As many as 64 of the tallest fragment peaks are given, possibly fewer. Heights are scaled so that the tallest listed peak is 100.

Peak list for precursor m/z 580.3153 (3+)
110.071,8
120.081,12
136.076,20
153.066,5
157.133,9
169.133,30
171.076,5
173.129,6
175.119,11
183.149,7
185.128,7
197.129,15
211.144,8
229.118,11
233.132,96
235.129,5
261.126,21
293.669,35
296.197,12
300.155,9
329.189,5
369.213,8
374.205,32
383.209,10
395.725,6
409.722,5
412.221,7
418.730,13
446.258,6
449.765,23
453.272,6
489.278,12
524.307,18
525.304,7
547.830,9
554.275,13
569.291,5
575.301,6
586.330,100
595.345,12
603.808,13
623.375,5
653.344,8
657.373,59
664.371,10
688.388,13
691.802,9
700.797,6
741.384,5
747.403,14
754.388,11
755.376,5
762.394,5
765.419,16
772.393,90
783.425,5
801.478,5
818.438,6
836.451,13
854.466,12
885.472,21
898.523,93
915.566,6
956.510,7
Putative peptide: PVVIDASTAIDAPSNLR
Estimated confidence: 0.99
Chemical formula: C75H127N21O26
Calculated mass: 1737.9261 Da
Error: -1.2 ppm
Cleavages seen: 11 of 16
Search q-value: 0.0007
Source protein: Fibronectin (Fn1, P04937)
Organism: Rattus norvegicus
Cleavage: one end was not made by the enzyme
Order not fixed by the main ion series: P1-V2, I4-D5, S7-T8, S14-L16
Annotation:
m/z 175.119: y(1)
m/z 489.278: y(4)
m/z 586.330: y(5)
m/z 293.669: y(5)²⁺
m/z 657.373: y(6)
m/z 329.189: y(6)²⁺
m/z 772.393: y(7)
m/z 885.472: y(8)
m/z 956.510: y(9)
m/z 197.129: b(2)
m/z 296.197: b(3)
m/z 524.307: b(5)
m/z 595.345: b(6)
m/z 783.425: b(8)
m/z 854.466: b(9)
m/z 754.388: y(7)-H2O
m/z 664.371: b(7)-H2O
m/z 765.419: b(8)-H2O
m/z 836.451: b(9)-H2O
m/z 169.133: a(2)
m/z 157.133: int(AI-CO)
m/z 185.128: int(AI)
m/z 229.118: int(ID)
m/z 300.155: int(IDA)
m/z 412.221: int(PSNL)

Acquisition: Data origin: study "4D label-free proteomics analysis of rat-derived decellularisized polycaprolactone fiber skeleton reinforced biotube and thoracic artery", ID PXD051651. The specimen is from Rattus norvegicus. Sample details: material: decellularized polycaprolactone fiber reinforced biotube. For digestion, trypsin was used. MS instrument: Orbitrap Fusion | fragmentation: HCD.